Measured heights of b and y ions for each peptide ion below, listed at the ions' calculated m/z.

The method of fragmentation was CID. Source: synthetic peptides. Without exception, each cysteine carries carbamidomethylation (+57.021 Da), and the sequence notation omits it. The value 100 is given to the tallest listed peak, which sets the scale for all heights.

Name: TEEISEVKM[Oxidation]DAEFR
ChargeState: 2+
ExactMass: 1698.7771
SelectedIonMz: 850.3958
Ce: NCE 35
mz: [322.187, 360.140, 451.230, 473.224, 506.250, 522.267, 532.252, 560.256, 570.771, 614.287, 637.294, 670.829, 689.299, 735.351, 763.340, 784.329, 788.367, 799.872, 912.424, 916.462, 1011.493, 1063.498, 1140.535, 1178.525, 1227.567, 1249.562, 1340.651, 1378.604, 1469.694, 1525.673]
h: [79, 34, 12, 14, 9, 100, 1, 7, 3, 30, 37, 60, 9, 60, 8, 66, 27, 11, 77, 5, 91, 8, 31, 46, 79, 4, 4, 35, 4, 3]
ion: ["y2", "b3", "y3", "b4", "y8^2+", "y4", "b9^2+", "b5", "y9^2+", "y10^2+", "y5", "y11^2+", "b6", "y12^2+", "b13^2+", "y6", "b7", "y13^2+", "y7", "b8", "y8", "b9", "y9", "b10", "y10", "b11", "y11", "b12", "y12", "b13"]

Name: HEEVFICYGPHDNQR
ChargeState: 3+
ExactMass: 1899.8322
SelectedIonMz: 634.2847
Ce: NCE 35
mz: [267.109, 303.178, 321.648, 335.157, 378.190, 383.683, 396.151, 412.194, 417.220, 458.205, 493.726, 495.220, 532.247, 573.741, 616.774, 642.288, 669.306, 685.303, 703.817, 742.817, 753.351, 755.372, 766.359, 799.838, 817.873, 823.381, 863.868, 882.394, 915.403, 986.444, 1078.466, 1135.488, 1146.474, 1232.541, 1259.559, 1406.627]
h: [23, 1, 1, 9, 18, 18, 5, 18, 27, 2, 20, 17, 21, 21, 8, 13, 9, 6, 46, 20, 34, 22, 32, 3, 100, 43, 8, 69, 13, 25, 6, 9, 16, 2, 4, 2]
ion: ["b2", "y2", "b5^2+", "y5^2+", "b6^2+", "y6^2+", "b3", "y7^2+", "y3", "b7^2+", "y8^2+", "b4", "y4", "y9^2+", "b10^2+", "b5", "y5", "b11^2+", "y11^2+", "b12^2+", "y12^2+", "b6", "y6", "b13^2+", "y13^2+", "y7", "b14^2+", "y14^2+", "b7", "y8", "b8", "b9", "y9", "b10", "y10", "y11"]

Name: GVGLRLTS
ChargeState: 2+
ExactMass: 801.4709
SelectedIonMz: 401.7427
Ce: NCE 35
mz: [157.097, 207.098, 214.119, 320.182, 323.698, 327.203, 349.221, 373.232, 476.283, 483.304, 589.367, 596.388, 646.388, 697.436]
h: [24, 6, 5, 2, 25, 7, 32, 5, 16, 5, 4, 7, 100, 24]
ion: ["b2", "y2", "b3", "y3", "y6^2+", "b4", "b7^2+", "y7^2+", "y4", "b5", "y5", "b6", "y6", "b7"]

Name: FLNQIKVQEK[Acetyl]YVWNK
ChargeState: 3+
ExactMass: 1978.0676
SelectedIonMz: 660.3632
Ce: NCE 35
mz: [261.160, 375.203, 440.240, 447.235, 486.287, 503.261, 504.761, 546.303, 550.809, 568.790, 616.345, 618.325, 635.861, 682.372, 709.367, 717.393, 738.914, 744.440, 766.927, 802.943, 843.509, 859.965, 879.472, 916.507, 971.567, 1008.515]
h: [6, 2, 1, 7, 2, 3, 1, 6, 1, 3, 5, 2, 6, 18, 10, 3, 21, 1, 7, 8, 3, 100, 3, 6, 2, 3]
ion: ["b2", "b3", "y6^2+", "y3", "b8^2+", "b4", "y7^2+", "y4", "b9^2+", "y8^2+", "b5", "y9^2+", "b10^2+", "y10^2+", "y5", "b11^2+", "y11^2+", "b6", "b12^2+", "y12^2+", "b7", "y13^2+", "y6", "y14^2+", "b8", "y7"]

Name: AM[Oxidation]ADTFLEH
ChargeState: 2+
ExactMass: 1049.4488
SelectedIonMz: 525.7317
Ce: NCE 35
mz: [156.077, 219.080, 285.119, 290.117, 398.203, 405.144, 490.213, 506.192, 545.272, 646.320, 653.260, 761.346, 766.344, 832.384, 895.387]
h: [3, 23, 4, 10, 8, 8, 17, 4, 11, 17, 3, 27, 2, 100, 4]
ion: ["y1", "b2", "y2", "b3", "y3", "b4", "y8^2+", "b5", "y4", "y5", "b6", "y6", "b7", "y7", "b8"]

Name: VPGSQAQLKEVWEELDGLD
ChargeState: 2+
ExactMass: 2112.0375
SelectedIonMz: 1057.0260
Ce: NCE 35
mz: [419.177, 469.241, 532.261, 540.278, 569.317, 661.304, 662.356, 668.336, 726.878, 781.420, 787.391, 790.346, 791.399, 847.941, 886.939, 905.455, 909.515, 930.455, 933.965, 958.965, 976.426, 990.507, 1007.492, 1038.558, 1075.494, 1137.626, 1204.537, 1323.706, 1332.632, 1445.716, 1452.748, 1573.774, 1581.791, 1644.812, 1694.875]
h: [2, 3, 5, 2, 5, 6, 3, 8, 3, 16, 2, 9, 8, 18, 2, 100, 15, 2, 29, 8, 50, 68, 18, 10, 2, 36, 2, 20, 9, 5, 16, 2, 9, 2, 3]
ion: ["y4", "b5", "y5", "b6", "b11^2+", "y6", "b12^2+", "b7", "b13^2+", "b8", "y13^2+", "y7", "b14^2+", "b15^2+", "y15^2+", "b16^2+", "b9", "y16^2+", "b17^2+", "y17^2+", "y8", "b18^2+", "y18^2+", "b10", "y9", "b11", "y10", "b12", "y11", "y12", "b13", "y13", "b14", "y14", "b15"]

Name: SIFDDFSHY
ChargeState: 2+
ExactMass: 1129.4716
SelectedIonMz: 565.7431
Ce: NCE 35
mz: [182.081, 201.123, 319.140, 348.192, 406.172, 463.219, 465.685, 475.206, 522.227, 553.241, 578.246, 668.267, 725.314, 783.294, 930.363, 949.405]
h: [2, 18, 1, 4, 4, 2, 28, 6, 1, 5, 2, 5, 1, 14, 100, 4]
ion: ["y1", "b2", "y2", "b3", "y3", "b4", "y7^2+", "b8^2+", "y8^2+", "y4", "b5", "y5", "b6", "y6", "y7", "b8"]